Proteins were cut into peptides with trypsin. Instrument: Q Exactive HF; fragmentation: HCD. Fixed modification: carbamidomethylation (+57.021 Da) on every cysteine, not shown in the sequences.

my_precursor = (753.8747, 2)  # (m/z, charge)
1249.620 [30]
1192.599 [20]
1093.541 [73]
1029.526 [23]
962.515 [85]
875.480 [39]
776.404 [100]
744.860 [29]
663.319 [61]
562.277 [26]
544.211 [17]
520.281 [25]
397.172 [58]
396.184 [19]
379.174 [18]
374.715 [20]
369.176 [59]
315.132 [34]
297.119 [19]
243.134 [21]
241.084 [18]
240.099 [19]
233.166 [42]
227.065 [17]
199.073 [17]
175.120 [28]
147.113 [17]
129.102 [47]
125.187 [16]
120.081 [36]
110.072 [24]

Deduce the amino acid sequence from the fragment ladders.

A neutral mass of 1505.735 Da follows from the precursor at m/z 753.8747 with charge 2+.

y series | from C-terminus | start H2O + H+ (19.018):
y1 175.120: +156.102 = R
y? 562.277: +387.157 = a gap, not read here
y? 663.319: +101.042 = T
y? 776.404: +113.085 = L/I
y? 875.480: +99.076 = V
y? 962.515: +87.035 = S
y? 1093.541: +131.026 = M
y? 1192.599: +99.058 = V
y? 1249.620: +57.021 = G
Intact peptide (MH+) less the final y ion: 257.12 = perhaps A + W, or E + K (order unknown)

These singly charged ions give only part of the sequence: [257.12]GVMSVLT[387.157]R. Read L as L or I.

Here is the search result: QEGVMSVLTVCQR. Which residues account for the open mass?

257.12 Da is QE, whose residues add up to 257.101.
387.157 Da is VC[Carbamidomethyl]Q, whose residues add up to 387.158.
Peptide mass: 1505.733 Da (calculated).

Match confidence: 99%
Fragment ions: 776.404 (y6) | 962.515 (y8) | 1093.541 (y9) | 663.319 (y5) | 397.172 (b4-NH3) | 875.480 (y7) | 315.132 (b3) | 1249.620 (y11) | 744.860 (p-H2O^2) | 175.120 (y1) | 562.277 (y4) | 1192.599 (y10) | 240.099 (b2-H2O) | 297.119 (b3-H2O) | 396.184 (b4-H2O) | 241.084 (b2-NH3)